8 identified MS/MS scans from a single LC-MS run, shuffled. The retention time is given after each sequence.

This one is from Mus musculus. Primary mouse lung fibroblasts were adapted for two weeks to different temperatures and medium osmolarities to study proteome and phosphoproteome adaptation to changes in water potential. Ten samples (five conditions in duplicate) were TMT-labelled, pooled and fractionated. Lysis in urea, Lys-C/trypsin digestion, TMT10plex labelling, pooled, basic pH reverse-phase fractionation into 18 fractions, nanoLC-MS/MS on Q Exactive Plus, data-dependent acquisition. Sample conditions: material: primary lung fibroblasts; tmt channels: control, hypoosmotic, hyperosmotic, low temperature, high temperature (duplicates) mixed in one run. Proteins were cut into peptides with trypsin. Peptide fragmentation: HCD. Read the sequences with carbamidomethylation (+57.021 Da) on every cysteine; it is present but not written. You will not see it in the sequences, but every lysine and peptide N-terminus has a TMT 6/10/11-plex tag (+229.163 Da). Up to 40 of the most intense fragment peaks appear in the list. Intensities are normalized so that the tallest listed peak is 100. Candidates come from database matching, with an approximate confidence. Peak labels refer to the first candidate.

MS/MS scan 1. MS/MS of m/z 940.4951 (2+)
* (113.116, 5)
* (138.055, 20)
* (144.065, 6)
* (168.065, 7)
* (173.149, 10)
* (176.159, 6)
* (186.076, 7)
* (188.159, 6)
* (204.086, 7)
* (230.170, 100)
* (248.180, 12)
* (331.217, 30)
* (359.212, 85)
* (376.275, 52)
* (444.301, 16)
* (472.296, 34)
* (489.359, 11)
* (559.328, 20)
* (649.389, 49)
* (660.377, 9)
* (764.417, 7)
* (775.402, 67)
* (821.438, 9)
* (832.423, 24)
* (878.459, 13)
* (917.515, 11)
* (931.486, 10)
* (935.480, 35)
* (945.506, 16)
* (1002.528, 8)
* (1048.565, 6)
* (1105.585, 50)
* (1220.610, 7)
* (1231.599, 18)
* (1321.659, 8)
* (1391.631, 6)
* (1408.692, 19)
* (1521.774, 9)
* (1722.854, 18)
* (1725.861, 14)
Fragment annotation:
y1 +K	376.28
y2 +L	489.36
y3 +C	649.39
y4 +D	764.42
y5 +G	821.44
y6 +G	878.46
y7 +G	935.48
y8 +L	1048.57
y9 +G	1105.59
y10 +D	1220.61
y11 +T	1321.66
y12 +S	1408.69
y13 +I	1521.77
b1 +E	359.21
b2 +I	472.30
b3 +S	559.33
b4 +T	660.38
b5 +D	775.40
b6 +G	832.42
b7 +L	945.51
b8 +G	1002.53
b11 +GGD	1231.60
b12 +C	1391.63
a1	331.22
a2	444.30
a7	917.52
p-H2O++	931.49
whole tag	230.17
Leading candidate: EISTDGLGGGDCLK 0.99
Retention time: 96.6 min

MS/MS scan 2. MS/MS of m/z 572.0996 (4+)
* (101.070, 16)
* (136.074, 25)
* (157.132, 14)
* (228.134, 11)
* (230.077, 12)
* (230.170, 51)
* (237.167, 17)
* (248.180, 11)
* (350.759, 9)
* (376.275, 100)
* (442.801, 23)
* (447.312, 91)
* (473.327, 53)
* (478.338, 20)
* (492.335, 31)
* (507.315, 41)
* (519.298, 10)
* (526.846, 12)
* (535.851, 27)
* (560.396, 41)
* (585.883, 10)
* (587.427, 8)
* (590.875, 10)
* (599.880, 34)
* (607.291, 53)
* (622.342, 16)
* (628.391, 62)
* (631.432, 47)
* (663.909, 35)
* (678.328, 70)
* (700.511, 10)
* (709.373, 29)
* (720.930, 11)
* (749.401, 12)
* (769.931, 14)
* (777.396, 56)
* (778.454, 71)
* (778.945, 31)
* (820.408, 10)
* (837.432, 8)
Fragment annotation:
y1 +K	376.28
y2 +A	447.31
y3 +L	560.40
y4 +A	631.43
b1 +K	587.43
b2 +L	700.51
b2++	350.76
b4++ +PS	442.80
b5++ +V	492.34
b6++ +S	535.85
b7++ +Q	599.88
b8++ +G	628.39
b9++ +A	663.91
b10++ +N	720.93
b6-H2O++	526.85
b7-H2O++	590.88
b11-NH3++	769.93
internal ND	230.08
imm(Q)	101.07
whole tag	230.17
Leading candidate: KLPSVSQGANDVALAK 0.99
Further peaks fit a co-eluting peptide: FDDAVVQSDMK (3+), giving y2 507.32, b3 607.29, y3 622.34, b4 678.33, y4 709.37, b5 777.40, y5 837.43
Retention time: 101.3 min

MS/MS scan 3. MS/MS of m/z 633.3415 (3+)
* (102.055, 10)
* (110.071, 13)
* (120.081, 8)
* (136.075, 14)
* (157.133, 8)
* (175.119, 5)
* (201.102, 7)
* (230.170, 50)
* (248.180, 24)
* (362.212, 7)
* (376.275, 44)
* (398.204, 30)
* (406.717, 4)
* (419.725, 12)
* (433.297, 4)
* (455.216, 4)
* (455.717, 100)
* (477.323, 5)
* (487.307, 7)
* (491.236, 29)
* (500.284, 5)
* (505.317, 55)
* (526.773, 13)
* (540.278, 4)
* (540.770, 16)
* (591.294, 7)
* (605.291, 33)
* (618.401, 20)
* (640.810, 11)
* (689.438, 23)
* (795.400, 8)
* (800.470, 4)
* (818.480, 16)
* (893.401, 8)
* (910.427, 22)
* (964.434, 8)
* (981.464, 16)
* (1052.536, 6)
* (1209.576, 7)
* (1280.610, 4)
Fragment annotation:
y1 +K	376.28
y2 +E	505.32
y3 +I	618.40
y4 +A	689.44
y5 +E	818.48
b4	795.40
b4++	398.20
b5 +D	910.43
b5++	455.72
b6 +A	981.46
b6++	491.24
b7++ +V	540.77
b8 +E	1209.58
b8++	605.29
b9 +A	1280.61
b9++	640.81
y2-H2O	487.31
y5-H2O	800.47
b2-NH3	500.28
b5-NH3	893.40
b6-NH3	964.43
imm(E)	102.06
imm(Y)	136.08
whole tag	230.17
Leading candidate: RMYDDAVEAIEK 0.99
Retention time: 106.3 min

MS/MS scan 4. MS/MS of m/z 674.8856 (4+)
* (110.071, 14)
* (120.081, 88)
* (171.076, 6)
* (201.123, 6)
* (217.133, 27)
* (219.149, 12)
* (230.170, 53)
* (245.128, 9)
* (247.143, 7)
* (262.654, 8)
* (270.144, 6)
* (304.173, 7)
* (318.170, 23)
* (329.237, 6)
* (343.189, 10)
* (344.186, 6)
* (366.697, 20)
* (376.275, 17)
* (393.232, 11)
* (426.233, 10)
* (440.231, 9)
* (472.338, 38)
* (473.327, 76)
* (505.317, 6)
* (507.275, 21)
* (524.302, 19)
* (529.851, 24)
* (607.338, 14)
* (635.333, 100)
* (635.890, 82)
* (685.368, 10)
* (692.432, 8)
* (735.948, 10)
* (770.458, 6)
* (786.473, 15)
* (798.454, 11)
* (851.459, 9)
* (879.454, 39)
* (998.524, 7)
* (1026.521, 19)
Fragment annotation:
y1 +K	376.28
y2 +P	473.33
y4++ +KI	472.34
y5++ +D	529.85
y7++ +PD	635.89
y8++ +L	692.43
y9++ +S	735.95
y10++ +T	786.47
b1 +Y	393.23
b2 +N	507.28
b3 +Q	635.33
b5 +PF	879.45
b6 +F	1026.52
a3	607.34
a5	851.46
a6	998.52
internal VT	201.12
internal PF-CO	217.13
internal FV-CO	219.15
internal PF	245.13
internal FV	247.14
internal PDDK	685.37
internal PDDKI	798.45
imm(F)	120.08
whole tag	230.17
Leading candidate: YNQPFFVTSLPDDKIPK 0.99
Retention time: 140.1 min

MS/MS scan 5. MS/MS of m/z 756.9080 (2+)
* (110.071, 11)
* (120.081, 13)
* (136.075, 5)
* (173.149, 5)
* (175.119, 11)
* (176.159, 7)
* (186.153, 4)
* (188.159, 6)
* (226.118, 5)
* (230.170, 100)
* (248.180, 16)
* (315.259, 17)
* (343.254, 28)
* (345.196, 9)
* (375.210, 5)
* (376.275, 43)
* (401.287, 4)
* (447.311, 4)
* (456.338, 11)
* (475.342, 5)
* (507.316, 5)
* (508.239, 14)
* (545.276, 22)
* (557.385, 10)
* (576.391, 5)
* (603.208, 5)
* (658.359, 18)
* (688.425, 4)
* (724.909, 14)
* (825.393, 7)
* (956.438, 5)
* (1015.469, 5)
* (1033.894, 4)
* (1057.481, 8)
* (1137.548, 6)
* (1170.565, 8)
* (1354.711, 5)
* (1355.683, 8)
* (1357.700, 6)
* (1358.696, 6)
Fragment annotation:
y1 +K	376.28
y5	825.39
y6 +M	956.44
y7 +T	1057.48
y8 +L	1170.57
b1 +L	343.25
b2 +L	456.34
b3 +T	557.39
b4 +M	688.43
b8	1137.55
a1	315.26
whole tag	230.17
Leading candidate: LLTMSCSDK 0.99
Retention time: 99.9 min

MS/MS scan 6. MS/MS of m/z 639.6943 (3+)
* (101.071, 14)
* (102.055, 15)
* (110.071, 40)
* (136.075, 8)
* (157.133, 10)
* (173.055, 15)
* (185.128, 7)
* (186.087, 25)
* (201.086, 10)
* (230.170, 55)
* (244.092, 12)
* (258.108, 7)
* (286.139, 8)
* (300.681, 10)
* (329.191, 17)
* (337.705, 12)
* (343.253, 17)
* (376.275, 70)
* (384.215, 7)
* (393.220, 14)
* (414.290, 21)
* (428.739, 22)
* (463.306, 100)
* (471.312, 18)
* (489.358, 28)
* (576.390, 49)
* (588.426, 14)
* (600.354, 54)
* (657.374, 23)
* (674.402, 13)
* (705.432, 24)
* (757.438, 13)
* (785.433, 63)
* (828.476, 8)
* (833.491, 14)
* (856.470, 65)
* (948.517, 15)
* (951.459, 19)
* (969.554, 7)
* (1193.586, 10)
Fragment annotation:
y1 +K	376.28
y2 +S	463.31
y3 +L	576.39
y4 +E	705.43
y6 +GA	833.49
y7 +D	948.52
b1 +L	343.25
b2 +A	414.29
b3 +G	471.31
b4 +E	600.35
b5 +G	657.37
b6 +Q	785.43
b7 +A	856.47
b8 +I	969.55
a6	757.44
a7	828.48
internal AI-CO	157.13
internal DG	173.06
internal AI	185.13
internal GQ	186.09
internal AE	201.09
internal GEG	244.09
internal AGE	258.11
internal IDG	286.14
imm(Q)	101.07
imm(E)	102.06
whole tag	230.17
Leading candidate: LAGEGQAIDGAELSK 0.99
Retention time: 98.7 min

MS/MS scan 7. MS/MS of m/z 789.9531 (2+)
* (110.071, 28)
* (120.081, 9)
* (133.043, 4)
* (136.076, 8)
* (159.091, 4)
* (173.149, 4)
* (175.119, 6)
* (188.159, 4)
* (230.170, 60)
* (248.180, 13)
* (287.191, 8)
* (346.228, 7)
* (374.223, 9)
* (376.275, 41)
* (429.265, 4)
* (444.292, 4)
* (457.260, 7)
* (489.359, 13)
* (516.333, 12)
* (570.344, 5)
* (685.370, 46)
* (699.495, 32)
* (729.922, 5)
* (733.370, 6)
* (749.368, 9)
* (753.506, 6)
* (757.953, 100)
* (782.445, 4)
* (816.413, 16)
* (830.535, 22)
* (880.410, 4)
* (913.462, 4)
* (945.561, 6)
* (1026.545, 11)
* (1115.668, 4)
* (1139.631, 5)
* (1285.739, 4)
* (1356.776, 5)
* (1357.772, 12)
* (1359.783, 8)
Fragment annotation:
y1 +K	376.28
y2 +L	489.36
y4 +PL	699.50
y5 +M	830.54
y6 +D	945.56
b1 +G	287.19
b2 +S	374.22
b5 +M(ox)ID	749.37
b6 +M	880.41
b3-CH4SO	457.26
b4-CH4SO	570.34
b5-CH4SO	685.37
b6-CH4SO	816.41
b7-CH4SO	913.46
b8-CH4SO	1026.55
b9-CH4SO	1139.63
a2	346.23
p-CH4SO++	757.95
whole tag	230.17
Leading candidate: GSM(ox)IDMPLLK 0.99
Retention time: 123.4 min

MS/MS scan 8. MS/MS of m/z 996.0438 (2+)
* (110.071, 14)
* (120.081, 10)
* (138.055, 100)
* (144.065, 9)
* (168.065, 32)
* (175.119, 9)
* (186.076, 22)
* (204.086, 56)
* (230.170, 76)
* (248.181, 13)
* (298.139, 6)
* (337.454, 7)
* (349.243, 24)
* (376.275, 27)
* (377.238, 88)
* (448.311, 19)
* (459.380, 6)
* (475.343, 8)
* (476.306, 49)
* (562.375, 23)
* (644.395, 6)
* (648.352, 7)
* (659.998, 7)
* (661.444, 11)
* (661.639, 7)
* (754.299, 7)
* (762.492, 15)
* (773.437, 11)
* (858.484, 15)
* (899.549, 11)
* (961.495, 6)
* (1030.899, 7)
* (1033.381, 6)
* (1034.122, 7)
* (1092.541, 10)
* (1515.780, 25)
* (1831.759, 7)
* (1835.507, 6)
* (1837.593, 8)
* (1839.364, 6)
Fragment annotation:
y1 +K	376.28
y2 +V	475.34
y3 +S	562.38
y4 +V	661.44
y5 +T	762.49
y6 +H	899.55
y12	1515.78
b1 +F	377.24
b2 +V	476.31
b4 +PA	644.40
b5 +E	773.44
b7 +MG	961.50
b8 +M	1092.54
a1	349.24
a2	448.31
internal PAE	298.14
imm(H)	110.07
imm(F)	120.08
whole tag	230.17
Leading candidate: FVPAEMGMHTVSVK 0.99
Retention time: 117.1 min